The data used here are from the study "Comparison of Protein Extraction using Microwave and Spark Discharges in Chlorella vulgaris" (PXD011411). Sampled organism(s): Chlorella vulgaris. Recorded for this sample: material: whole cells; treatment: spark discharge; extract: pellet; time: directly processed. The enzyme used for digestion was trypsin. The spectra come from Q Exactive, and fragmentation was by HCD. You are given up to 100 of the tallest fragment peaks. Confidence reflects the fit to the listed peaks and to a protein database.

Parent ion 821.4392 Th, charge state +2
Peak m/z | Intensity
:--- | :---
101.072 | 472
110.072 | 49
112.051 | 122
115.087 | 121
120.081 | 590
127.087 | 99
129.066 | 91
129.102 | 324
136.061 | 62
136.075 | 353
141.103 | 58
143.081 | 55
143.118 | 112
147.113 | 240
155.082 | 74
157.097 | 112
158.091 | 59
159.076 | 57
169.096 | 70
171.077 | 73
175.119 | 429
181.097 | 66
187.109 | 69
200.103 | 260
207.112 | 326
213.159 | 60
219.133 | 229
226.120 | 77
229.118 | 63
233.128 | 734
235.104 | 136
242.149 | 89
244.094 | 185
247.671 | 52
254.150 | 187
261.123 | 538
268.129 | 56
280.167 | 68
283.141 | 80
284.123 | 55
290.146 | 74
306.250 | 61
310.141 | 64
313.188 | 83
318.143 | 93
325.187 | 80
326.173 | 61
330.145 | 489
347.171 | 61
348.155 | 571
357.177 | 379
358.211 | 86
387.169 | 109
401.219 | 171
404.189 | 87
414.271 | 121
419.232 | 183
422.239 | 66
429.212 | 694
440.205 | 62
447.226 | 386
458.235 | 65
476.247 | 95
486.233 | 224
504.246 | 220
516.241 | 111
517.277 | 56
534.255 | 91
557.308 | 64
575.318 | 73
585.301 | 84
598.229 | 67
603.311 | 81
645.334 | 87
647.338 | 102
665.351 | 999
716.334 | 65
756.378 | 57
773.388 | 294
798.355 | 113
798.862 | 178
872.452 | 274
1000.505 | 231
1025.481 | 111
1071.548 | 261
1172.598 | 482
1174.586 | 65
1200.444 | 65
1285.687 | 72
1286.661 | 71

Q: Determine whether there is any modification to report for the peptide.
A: No modifications to list.

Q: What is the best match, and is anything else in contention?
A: LDQLTAQVQQLNDR
ID confidence: 0.90

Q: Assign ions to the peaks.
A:
175.12 → y1
290.15 → y2
404.19 → y3
517.28 → y4
645.33 → y5
773.39 → y6
872.45 → y7
1000.51 → y8
1071.55 → y9
1172.60 → y10
1285.69 → y11
229.12 → b2
357.18 → b3
158.09 → y1-NH3
101.07 → Q immonium

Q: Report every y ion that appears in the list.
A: y1, y2, y3, y4, y5, y6, y7, y8, y9, y10 and y11.

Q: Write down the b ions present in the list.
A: b2 and b3.

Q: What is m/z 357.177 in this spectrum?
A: m/z: 357.177 | Ion: b3 | Description: the first 3 residues (LDQ), charge 1+